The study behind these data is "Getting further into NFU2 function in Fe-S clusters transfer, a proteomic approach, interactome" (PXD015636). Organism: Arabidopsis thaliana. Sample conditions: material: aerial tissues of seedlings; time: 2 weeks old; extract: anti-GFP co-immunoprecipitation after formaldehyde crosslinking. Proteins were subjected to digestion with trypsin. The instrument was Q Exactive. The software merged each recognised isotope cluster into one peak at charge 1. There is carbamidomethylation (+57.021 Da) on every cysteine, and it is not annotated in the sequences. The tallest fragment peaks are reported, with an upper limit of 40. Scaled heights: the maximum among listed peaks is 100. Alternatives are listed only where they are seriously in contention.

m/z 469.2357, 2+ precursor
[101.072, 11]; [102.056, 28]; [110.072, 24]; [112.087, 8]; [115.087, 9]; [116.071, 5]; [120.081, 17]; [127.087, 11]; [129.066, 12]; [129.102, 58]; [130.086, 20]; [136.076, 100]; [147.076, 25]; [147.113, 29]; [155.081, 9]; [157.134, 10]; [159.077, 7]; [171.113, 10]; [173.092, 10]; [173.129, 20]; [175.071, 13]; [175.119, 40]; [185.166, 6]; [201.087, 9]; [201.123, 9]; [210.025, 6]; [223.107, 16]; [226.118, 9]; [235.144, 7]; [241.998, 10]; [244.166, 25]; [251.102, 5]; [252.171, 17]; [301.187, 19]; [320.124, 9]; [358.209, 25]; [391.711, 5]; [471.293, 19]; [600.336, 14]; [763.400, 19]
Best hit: SSYELGPGK
Probability correct: 0.99
Alternatives: none
Mods: none
Theoretical neutral mass: 936.4553 Da
Precursor error: +1.7 ppm
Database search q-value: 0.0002
Order not fixed by the main ion series: P7-G8
Peaks accounted for:
[101.072, 11] [n/a]; [102.056, 28] [E immonium]; [110.072, 24] [n/a]; [112.087, 8] [n/a]; [115.087, 9] [n/a]; [116.071, 5] [n/a]; [120.081, 17] [n/a]; [127.087, 11] [internal-GP-CO]; [129.066, 12] [n/a]; [129.102, 58] [y1-H2O]; [130.086, 20] [y1-NH3]; [136.076, 100] [Y immonium]; [147.076, 25] [a2]; [147.113, 29] [y1]; [155.081, 9] [internal-GP]; [157.134, 10] [n/a]; [159.077, 7] [n/a]; [171.113, 10] [internal-LG]; [173.092, 10] [n/a]; [173.129, 20] [n/a]; [175.071, 13] [b2]; [175.119, 40] [n/a]; [185.166, 6] [n/a]; [201.087, 9] [n/a]; [201.123, 9] [n/a]; [210.025, 6] [n/a]; [223.107, 16] [internal-SY-CO]; [226.118, 9] [n/a]; [235.144, 7] [n/a]; [241.998, 10] [n/a]; [244.166, 25] [n/a]; [251.102, 5] [internal-SY]; [252.171, 17] [n/a]; [301.187, 19] [y3]; [320.124, 9] [b3-H2O]; [358.209, 25] [y4]; [391.711, 5] [n/a]; [471.293, 19] [y5]; [600.336, 14] [y6]; [763.400, 19] [y7]